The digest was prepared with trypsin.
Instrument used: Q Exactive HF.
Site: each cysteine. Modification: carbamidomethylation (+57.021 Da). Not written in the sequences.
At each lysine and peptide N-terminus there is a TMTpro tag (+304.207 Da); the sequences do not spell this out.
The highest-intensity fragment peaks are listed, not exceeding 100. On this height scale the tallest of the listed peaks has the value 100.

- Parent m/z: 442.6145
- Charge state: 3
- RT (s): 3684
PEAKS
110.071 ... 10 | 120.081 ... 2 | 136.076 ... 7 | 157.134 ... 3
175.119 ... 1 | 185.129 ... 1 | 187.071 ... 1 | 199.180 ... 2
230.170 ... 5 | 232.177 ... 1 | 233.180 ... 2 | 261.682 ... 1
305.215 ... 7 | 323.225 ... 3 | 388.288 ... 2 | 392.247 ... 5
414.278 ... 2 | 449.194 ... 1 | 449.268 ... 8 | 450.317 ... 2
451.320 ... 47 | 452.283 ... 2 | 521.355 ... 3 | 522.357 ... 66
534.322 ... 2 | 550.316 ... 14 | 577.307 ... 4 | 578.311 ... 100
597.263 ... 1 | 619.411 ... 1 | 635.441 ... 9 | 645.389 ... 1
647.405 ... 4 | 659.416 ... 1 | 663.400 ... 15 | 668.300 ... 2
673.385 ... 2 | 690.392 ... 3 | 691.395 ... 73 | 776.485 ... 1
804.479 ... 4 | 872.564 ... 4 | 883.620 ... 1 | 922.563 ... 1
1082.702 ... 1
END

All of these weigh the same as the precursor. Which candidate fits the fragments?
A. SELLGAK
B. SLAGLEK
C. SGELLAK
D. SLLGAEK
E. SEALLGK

Option C.

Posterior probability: 0.99
Ion assignments: 157.134 internal LA-CO | 185.129 internal LA | 187.071 internal GE | 261.682 y2++ | 305.215 intact tag | 392.247 b1 | 449.268 b2 | 451.320 y1 | 522.357 y2 | 550.316 a3 | 578.311 b3 | 635.441 y3 | 663.400 a4 | 673.385 b4-H2O | 691.395 b4 | 776.485 a5 | 804.479 b5